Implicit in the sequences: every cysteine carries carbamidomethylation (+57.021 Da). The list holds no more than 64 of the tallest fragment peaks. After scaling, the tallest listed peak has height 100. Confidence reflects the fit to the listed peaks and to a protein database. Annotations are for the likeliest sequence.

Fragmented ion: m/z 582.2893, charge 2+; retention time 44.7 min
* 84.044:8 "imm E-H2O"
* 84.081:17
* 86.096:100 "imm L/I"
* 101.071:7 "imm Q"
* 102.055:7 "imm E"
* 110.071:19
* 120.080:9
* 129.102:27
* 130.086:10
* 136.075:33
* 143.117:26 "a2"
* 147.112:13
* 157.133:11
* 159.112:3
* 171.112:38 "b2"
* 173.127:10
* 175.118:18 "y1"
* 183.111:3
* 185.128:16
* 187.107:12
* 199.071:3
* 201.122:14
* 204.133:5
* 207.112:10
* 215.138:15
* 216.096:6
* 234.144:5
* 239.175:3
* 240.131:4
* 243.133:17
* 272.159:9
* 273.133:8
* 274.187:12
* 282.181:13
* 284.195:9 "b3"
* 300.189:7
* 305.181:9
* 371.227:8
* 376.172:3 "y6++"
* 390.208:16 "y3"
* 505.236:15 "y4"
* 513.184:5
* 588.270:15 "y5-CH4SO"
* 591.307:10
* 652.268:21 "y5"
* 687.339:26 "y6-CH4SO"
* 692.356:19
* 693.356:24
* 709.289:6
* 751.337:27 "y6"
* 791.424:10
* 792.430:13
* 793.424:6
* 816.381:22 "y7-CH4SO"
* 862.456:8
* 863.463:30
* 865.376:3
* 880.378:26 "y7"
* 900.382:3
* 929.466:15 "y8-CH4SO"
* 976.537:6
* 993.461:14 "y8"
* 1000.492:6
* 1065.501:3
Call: VALEVM(ox)DSQR - 99%
Calculated monoisotopic mass: 1162.5652 Da; Intensity explained: 46%; Cleavages seen: 7 of 9; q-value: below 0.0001; Protein: Adenylate cyclase type 9 (MEDL_18127, A0A8S3RER8); Protein positions: 274-283
Apparently also in the isolation window: VSIAVTGGTATGK/2 at m/z 581.33, with y1 147.112, b2 187.107, y2 204.133, b3 300.189, y3 305.181, b4 371.227, y7 591.307, y8 692.356, y9 791.424, y10 862.456

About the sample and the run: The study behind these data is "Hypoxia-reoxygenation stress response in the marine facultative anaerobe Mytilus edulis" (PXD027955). The sample under study is from Mytilus edulis. The sample: material: digestive gland mitochondria; extract: phosphoprotein enrichment; treatment: normoxic control. Digestion of the proteins employed trypsin. Acquisition instrument: Q Exactive.